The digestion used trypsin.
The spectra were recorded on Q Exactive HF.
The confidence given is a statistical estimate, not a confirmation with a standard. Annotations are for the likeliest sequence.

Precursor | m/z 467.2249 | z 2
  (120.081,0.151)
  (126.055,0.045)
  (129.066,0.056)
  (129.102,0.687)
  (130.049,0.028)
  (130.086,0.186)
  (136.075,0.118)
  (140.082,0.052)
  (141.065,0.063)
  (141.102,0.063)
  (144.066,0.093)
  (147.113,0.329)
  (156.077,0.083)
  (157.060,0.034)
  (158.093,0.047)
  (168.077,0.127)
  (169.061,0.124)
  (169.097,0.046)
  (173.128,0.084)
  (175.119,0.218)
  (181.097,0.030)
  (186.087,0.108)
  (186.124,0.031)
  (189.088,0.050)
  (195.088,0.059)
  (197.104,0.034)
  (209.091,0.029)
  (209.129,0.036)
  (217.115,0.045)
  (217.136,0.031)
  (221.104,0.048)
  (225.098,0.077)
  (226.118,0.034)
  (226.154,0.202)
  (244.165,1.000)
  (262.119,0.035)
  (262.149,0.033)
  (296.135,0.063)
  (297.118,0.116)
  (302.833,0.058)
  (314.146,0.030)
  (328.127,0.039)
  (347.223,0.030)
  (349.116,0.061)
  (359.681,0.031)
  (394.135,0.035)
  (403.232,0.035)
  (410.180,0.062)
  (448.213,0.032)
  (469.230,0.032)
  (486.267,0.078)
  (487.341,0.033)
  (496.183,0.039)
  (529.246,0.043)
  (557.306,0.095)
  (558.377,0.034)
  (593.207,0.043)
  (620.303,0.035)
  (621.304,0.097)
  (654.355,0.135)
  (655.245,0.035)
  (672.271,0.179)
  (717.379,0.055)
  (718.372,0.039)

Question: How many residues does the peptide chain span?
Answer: 8 amino acid residues.

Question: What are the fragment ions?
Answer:
* 244.165 = y2
* 129.102 = y1-18
* 147.113 = y1
* 226.154 = y2-18
* 130.086 = y1-17
* 672.271 = b6-18
* 120.081 = Imm-F
* 168.077 = b2-18
* 169.061 = b2-17
* 297.118 = b3-17
* 186.087 = b2
* 296.135 = b3-18
* 410.180 = b4-18
* 158.093 = a2
* 620.303 = y5
* 262.119 = internal-NF
* 314.146 = b3

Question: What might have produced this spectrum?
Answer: QGQNFDPK
Confidence in the match: 0.85
Alternatives: another sequence or form [0.15]

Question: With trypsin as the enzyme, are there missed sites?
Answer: Zero.

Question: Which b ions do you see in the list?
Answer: b2 and b3.